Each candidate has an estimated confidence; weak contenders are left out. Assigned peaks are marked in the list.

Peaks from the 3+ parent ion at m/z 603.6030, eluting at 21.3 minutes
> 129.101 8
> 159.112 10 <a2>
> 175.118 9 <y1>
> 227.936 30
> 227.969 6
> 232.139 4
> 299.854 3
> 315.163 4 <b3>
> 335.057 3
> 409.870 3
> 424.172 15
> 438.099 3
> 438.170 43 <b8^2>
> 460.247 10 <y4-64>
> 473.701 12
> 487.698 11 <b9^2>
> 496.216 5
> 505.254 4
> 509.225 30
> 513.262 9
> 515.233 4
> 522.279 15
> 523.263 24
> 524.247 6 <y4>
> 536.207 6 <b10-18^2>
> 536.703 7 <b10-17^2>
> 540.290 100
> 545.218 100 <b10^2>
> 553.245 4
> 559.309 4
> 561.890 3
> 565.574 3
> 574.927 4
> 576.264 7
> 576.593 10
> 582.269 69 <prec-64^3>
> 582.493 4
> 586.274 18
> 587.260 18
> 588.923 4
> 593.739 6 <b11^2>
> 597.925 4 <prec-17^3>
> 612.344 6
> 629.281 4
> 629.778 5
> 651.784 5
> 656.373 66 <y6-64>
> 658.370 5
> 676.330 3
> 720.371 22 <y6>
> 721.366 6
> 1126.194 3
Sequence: SVQQHAGEVDPVTTM(+15.99)R with a calcium ion in place of two protons (+37.947 Da); the site is not settled
Reliability: very low
Not ruled out: none

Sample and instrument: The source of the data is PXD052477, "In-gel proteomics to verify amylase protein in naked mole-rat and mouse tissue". The study covers Mus musculus and Heterocephalus glaber. Experimental condition: extract: in-gel tryptic digest. Protease: trypsin. The measurements used Orbitrap Exploris 480 as the mass spectrometer and HCD for fragmentation.